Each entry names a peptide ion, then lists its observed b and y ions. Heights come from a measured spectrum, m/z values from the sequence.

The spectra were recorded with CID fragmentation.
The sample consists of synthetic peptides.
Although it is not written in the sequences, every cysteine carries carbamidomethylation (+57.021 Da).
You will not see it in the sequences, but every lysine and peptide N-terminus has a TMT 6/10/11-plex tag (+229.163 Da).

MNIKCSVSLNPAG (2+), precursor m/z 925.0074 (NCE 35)
588.338   1.0 (b3)
596.833   3.0 (b6^2)
646.367   6.0 (b7^2)
689.883   9.0 (b8^2)
746.425   8.0 (b9^2)
803.446   100.0 (b10^2)
851.973   5.0 (b11^2)
887.491   14.0 (b12^2)
945.596   2.0 (b4)
1261.677   1.0 (y10)
1291.727   3.0 (b7)
1378.759   2.0 (b8)
1491.843   2.0 (b9)
1605.886   4.0 (b10)

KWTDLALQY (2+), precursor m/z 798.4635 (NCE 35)
310.140   2.0 (y2)
423.224   1.0 (y3)
494.261   4.0 (y4)
495.295   34.0 (b4^2)
551.837   15.0 (b5^2)
587.428   50.0 (b1)
607.345   1.0 (y5)
643.897   56.0 (b7^2)
707.927   100.0 (b8^2)
773.507   1.0 (b2)
874.555   1.0 (b3)
989.582   10.0 (b4)
1102.666   5.0 (b5)
1173.703   12.0 (b6)
1286.787   19.0 (b7)

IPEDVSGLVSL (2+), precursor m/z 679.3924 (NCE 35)
219.134   18.2 (y2)
318.202   27.3 (y3)
343.254   45.4 (b1)
569.350   18.2 (b3)
575.340   27.3 (y6)
783.445   54.6 (b5)
870.477   9.1 (b6)
927.498   36.4 (b7)
1015.531   45.4 (y10)
1040.583   100.0 (b8)
1139.651   54.6 (b9)

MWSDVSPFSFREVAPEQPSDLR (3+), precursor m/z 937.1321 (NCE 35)
288.203   12.0 (y2)
361.211   3.0 (b1)
490.262   1.0 (y4)
547.290   2.0 (b2)
587.315   2.0 (y5)
634.322   2.0 (b3)
698.863   5.0 (y12^2)
715.373   6.0 (y6)
749.349   28.0 (b4)
772.397   1.0 (y13^2)
785.390   6.0 (b11^2)
815.913   1.0 (y14^2)
844.416   2.0 (y7)
848.417   9.0 (b5)
849.911   6.0 (b12^2)
889.447   3.0 (y15^2)
899.445   8.0 (b13^2)
941.469   2.0 (y8)
981.489   4.0 (y17^2)
1012.506   5.0 (y9)
1031.024   37.0 (y18^2)
1032.502   5.0 (b7)
1048.011   21.0 (b16^2)
1088.537   4.0 (y19^2)
1111.574   9.0 (y10)
1132.053   6.0 (y20^2)
1160.567   3.0 (b18^2)
1179.571   2.0 (b8)
1204.083   3.0 (b19^2)
1225.093   16.0 (y21^2)
1240.617   2.0 (y11)
1261.597   100.0 (b20^2)
1266.603   2.0 (b9)
1318.139   6.0 (b21^2)
1868.920   2.0 (b14)

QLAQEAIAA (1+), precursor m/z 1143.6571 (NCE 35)
358.229   3.0 (b1)
471.313   5.0 (b2)
542.350   8.0 (b3)
670.409   11.0 (b4)
799.451   30.0 (b5)
870.488   62.0 (b6)
983.572   100.0 (b7)
1054.609   67.0 (b8)

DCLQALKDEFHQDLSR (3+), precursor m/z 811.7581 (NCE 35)
262.151   1.2 (y2)
345.197   14.0 (b1)
375.235   43.0 (y3)
378.193   2.3 (y6^2)
490.262   8.1 (y4)
505.228   10.5 (b2)
516.249   3.5 (y8^2)
573.762   4.7 (y9^2)
618.312   19.8 (b3)
644.378   16.3 (b7^2)
701.892   100.0 (b8^2)
746.370   20.9 (b4)
752.391   23.3 (y10^2)
755.379   19.8 (y6)
766.413   50.0 (b9^2)
817.408   10.5 (b5)
839.947   18.6 (b10^2)
844.452   14.0 (y12^2)
902.448   32.6 (y7)
908.477   32.6 (b11^2)
930.492   11.6 (b6)
965.023   7.0 (y14^2)
972.506   17.4 (b12^2)
1030.020   88.4 (b13^2)
1031.490   47.7 (y8)
1045.039   44.2 (y15^2)
1086.562   14.0 (b14^2)
1130.078   36.0 (b15^2)
1146.517   16.3 (y9)
1287.750   1.2 (b7)
1402.776   3.5 (b8)
1503.775   2.3 (y10)
1531.819   3.5 (b9)
1678.887   1.2 (b10)

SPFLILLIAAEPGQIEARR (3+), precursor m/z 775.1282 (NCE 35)
317.202   9.8 (b1)
322.696   3.3 (y5^2)
331.220   3.3 (y2)
386.725   9.8 (y6^2)
402.257   8.2 (y3)
414.255   4.9 (b2)
415.236   3.3 (y7^2)
463.762   91.8 (y8^2)
528.283   8.2 (y9^2)
531.300   6.6 (y4)
561.323   6.6 (b3)
563.802   16.4 (y10^2)
599.320   22.9 (y11^2)
644.384   14.8 (y5)
655.862   14.8 (y12^2)
674.407   49.2 (b4)
712.404   21.3 (y13^2)
768.946   18.0 (y14^2)
787.492   36.1 (b5)
825.489   14.8 (y15^2)
829.464   6.6 (y7)
882.031   21.3 (y16^2)
900.576   31.2 (b6)
926.517   22.9 (y8)
955.565   9.8 (y17^2)
1004.091   100.0 (y18^2)
1013.660   24.6 (b7)
1055.559   4.9 (y9)
1075.133   41.0 (b18^2)
1126.744   21.3 (b8)
1197.781   9.8 (b9)
1268.818   22.9 (b10)
1310.718   1.6 (y12)
1397.861   18.0 (b11)

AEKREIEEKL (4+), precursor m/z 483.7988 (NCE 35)
315.208   3.0 (b4^3)
358.222   4.0 (b5^3)
394.258   2.0 (b3^2)
395.917   1.0 (b6^3)
430.250   6.0 (b2)
438.931   9.0 (b7^3)
489.360   4.0 (y2)
501.648   15.0 (y8^3)
593.371   100.0 (b6^2)
618.402   5.0 (y3)
747.445   2.0 (y4)
860.529   1.0 (y5)

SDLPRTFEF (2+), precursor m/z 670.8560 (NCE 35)
317.202   6.0 (b1)
399.737   10.0 (b5^2)
432.229   100.0 (b2)
442.197   3.0 (y3)
450.261   4.0 (b6^2)
523.795   9.0 (b7^2)
545.313   21.0 (b3)
588.317   40.0 (b8^2)
642.366   2.0 (b4)
699.346   2.0 (y5)
796.399   13.0 (y6)
798.467   2.0 (b5)
909.483   75.0 (y7)
1024.510   4.0 (y8)

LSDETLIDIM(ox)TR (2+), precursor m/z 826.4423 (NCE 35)
276.167   2.0 (y2)
343.254   8.0 (b1)
423.202   1.0 (y3)
430.286   5.0 (b2)
489.768   2.0 (y8^2)
536.286   55.0 (y4)
545.313   52.0 (b3)
651.313   6.0 (y5)
674.356   13.0 (b4)
775.404   12.0 (b5)
877.481   3.0 (y7)
888.488   13.0 (b6)
978.529   8.0 (y8)
1001.572   16.0 (b7)
1107.571   28.0 (y9)
1116.599   100.0 (b8)
1222.598   3.0 (y10)
1229.683   8.0 (b9)
1309.630   10.0 (y11)
1376.718   2.0 (b10)
1477.766   3.0 (b11)

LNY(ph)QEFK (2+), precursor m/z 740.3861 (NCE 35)
343.254   4.0 (b1)
376.276   7.0 (y1)
457.297   4.0 (b2)
523.344   10.0 (y2)
652.387   3.0 (y3)
700.327   100.0 (b3)
780.445   3.0 (y4)
828.385   3.0 (b4)
957.428   9.0 (b5)
1023.475   5.0 (y5)
1104.496   5.0 (b6)
1137.518   8.0 (y6)

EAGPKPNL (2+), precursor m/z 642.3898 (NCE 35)
343.198   7.0 (y3)
359.213   33.0 (b1)
430.250   22.0 (b2)
463.287   1.0 (y7^2)
471.295   90.0 (b5^2)
487.271   18.0 (b3)
519.821   4.0 (b6^2)
576.843   100.0 (b7^2)
584.324   5.0 (b4)
700.456   3.0 (y4)
797.508   17.0 (y5)
854.530   31.0 (y6)
925.567   36.0 (y7)
941.582   15.0 (b5)

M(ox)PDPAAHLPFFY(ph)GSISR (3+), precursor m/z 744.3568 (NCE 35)
377.206   9.0 (b1)
462.267   3.0 (y4)
474.258   2.0 (b2)
483.239   50.0 (b7^2)
519.289   2.0 (y5)
528.731   1.0 (y8^2)
539.781   30.0 (b8^2)
577.258   17.0 (y9^2)
588.308   5.0 (b9^2)
589.285   50.0 (b3)
633.800   6.0 (y10^2)
661.842   4.0 (b10^2)
686.338   2.0 (b4)
702.329   9.0 (y11^2)
735.376   3.0 (b11^2)
757.375   4.0 (b5)
762.318   3.0 (y6)
773.366   3.0 (y13^2)
821.893   100.0 (y14^2)
828.412   37.0 (b6)
856.891   2.0 (b12^2)
879.406   1.0 (y15^2)
885.402   1.0 (b13^2)
909.387   7.0 (y7)
927.932   3.0 (y16^2)
928.918   3.0 (b14^2)
965.471   6.0 (b7)
1028.976   1.0 (b16^2)
1056.455   5.0 (y8)
1078.555   5.0 (b8)
1153.508   99.0 (y9)
1266.592   7.0 (y10)